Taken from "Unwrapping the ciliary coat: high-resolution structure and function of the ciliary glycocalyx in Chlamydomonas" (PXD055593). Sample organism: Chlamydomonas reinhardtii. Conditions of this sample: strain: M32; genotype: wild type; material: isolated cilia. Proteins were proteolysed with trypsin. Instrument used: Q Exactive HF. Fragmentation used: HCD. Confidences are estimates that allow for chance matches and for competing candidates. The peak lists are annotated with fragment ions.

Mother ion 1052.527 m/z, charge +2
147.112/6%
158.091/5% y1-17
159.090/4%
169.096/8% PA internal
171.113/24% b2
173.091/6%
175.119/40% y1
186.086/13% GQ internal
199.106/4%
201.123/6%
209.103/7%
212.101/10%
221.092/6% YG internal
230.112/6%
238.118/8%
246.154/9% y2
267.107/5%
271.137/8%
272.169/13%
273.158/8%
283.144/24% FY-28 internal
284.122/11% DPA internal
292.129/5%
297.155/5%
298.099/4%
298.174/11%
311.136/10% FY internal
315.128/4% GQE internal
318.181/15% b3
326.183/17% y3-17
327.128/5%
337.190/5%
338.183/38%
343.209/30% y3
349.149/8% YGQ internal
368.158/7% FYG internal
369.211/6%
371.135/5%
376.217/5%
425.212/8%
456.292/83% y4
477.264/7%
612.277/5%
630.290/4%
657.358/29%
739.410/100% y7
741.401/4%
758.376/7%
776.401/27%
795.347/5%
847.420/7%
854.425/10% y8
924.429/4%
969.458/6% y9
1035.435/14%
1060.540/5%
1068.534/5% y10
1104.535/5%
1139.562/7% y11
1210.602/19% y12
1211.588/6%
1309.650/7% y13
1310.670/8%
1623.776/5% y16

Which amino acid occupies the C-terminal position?
R (arginine).

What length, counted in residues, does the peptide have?
The peptide is 20 residues long.

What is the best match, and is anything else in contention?
AVFYGQEVAAVDDPADLPAR
Chance of being right: 0.99
Likely also present: AAQTALTVGSTAWAPMATGTAK [z=2] - y1 147.112, y4 376.217, y5 477.264, b7 657.358, y8 776.401